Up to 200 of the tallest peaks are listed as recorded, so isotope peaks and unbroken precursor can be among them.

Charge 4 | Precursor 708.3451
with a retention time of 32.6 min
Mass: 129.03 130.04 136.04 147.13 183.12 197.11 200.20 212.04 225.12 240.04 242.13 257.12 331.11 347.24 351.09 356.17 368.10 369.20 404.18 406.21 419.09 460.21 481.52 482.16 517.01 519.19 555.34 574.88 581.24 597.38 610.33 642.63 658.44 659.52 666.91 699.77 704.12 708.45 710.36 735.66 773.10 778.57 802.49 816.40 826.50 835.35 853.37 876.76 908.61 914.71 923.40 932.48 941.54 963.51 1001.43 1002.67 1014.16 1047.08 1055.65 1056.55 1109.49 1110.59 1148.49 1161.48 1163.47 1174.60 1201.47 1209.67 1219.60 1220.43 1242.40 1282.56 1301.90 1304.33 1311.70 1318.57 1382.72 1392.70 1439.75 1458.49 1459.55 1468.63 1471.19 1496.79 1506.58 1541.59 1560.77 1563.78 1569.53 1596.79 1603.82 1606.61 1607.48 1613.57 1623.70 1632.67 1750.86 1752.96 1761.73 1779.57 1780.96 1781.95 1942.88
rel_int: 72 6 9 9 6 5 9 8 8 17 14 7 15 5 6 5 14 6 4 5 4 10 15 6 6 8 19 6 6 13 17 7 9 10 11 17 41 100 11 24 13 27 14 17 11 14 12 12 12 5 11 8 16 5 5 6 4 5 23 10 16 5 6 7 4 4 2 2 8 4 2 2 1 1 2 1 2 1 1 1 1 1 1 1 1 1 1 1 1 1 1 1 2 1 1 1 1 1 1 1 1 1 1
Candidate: QQQLEAENHEQYIAADHDLHIATR [0.99]
Mods: none
Formula: C120H184N38O42
Theoretical neutral mass: 2829.3430 Da
Precursor error: +2.9 ppm
Intensity explained: 41%
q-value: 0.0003
Peaks accounted for: 347.24 (y_3); 460.21 (y_4); 597.38 (y_5); 710.36 (y_6); 482.16 (y_8++); 1148.49 (y_10); 574.88 (y_10++); 1219.60 (y_11); 666.91 (y_12++); 1752.96 (y_15); 1002.67 (y_17++); 735.66 (y_19+++); 778.57 (y_20+++); 816.40 (y_21+++); 257.12 (b_2); 129.03 (b_2++); 941.54 (b_8); 1242.40 (b_21++); 240.04 (b_2-NH3); 368.10 (b_3-NH3); 923.40 (b_8-H2O); 610.33 (b_5-NH3 or y_11++); 704.12 (p-H2O++++); 136.04 (imm. Y); 1220.43 (y_11 isotope)

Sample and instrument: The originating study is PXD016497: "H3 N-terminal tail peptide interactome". Sample source (organism): Xenopus laevis. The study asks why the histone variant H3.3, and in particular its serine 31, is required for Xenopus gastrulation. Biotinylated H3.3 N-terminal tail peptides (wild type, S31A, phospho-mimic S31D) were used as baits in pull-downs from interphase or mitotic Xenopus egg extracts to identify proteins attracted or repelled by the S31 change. The sample: material: egg extract; extract: biotinylated H3.3 N-terminal tail peptide pull-down, streptavidin beads. Enzyme used for proteolysis: trypsin. Mass spectrometer Orbitrap Fusion, fragmentation HCD. Fragments were measured at unit resolution, so match them within 0.5 m/z.